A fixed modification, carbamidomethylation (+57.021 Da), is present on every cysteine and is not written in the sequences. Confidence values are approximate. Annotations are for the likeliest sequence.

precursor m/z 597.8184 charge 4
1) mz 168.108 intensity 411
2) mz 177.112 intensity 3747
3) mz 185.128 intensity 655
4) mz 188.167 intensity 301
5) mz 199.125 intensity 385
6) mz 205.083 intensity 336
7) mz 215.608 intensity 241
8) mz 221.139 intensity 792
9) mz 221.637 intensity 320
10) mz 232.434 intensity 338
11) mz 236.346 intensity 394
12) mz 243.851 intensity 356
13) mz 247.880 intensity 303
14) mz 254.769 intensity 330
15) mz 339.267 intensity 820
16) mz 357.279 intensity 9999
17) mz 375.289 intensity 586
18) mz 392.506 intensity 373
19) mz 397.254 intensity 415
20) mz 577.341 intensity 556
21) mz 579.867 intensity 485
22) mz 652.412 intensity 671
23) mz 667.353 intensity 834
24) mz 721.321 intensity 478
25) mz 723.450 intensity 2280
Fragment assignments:
185.128: b(2)
397.254: y(3)
652.412: y(6)
723.450: y(7)
Peptide call: ALEDNDDPNRIADLIAAALHLK, 0.60
Measured neutral mass: 2387.244 Da

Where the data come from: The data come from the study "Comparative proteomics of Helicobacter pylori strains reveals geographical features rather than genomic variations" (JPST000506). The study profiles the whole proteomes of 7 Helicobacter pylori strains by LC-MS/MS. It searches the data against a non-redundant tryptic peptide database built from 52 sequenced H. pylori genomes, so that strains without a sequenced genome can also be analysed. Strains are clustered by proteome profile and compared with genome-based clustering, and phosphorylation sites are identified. The sample: organism: Helicobacter pylori. Peptides were generated by digestion with trypsin.